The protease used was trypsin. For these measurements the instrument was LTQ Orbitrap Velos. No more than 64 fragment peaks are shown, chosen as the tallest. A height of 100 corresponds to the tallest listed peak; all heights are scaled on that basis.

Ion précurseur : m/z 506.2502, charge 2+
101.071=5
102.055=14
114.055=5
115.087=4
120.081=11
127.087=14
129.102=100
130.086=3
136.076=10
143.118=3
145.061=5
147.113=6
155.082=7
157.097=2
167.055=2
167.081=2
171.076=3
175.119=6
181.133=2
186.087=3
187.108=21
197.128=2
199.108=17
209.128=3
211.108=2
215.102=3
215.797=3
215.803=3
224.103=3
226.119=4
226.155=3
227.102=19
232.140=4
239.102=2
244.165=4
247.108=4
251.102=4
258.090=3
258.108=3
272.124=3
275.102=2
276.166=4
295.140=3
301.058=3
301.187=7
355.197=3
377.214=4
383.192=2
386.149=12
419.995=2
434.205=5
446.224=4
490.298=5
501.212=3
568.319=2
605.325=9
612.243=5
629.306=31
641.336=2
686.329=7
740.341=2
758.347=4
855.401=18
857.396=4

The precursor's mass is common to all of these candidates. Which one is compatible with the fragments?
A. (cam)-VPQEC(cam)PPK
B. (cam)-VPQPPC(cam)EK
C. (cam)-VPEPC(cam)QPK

The peptide is (cam)-VPEPC(cam)QPK (C).

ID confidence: 0.90
Labelled peaks: 101.071 immonium Q; 102.055 immonium E; 129.102 a1; 130.086 y1-NH3; 147.113 y1; 157.097 b1; 226.155 a2; 244.165 y2; 355.197 a3; 383.192 b3; 386.149 int(PC(cam)Q); 612.243 int(PEPC(cam)Q); 629.306 y5; 740.341 y6-H2O; 758.347 y6; 855.401 y7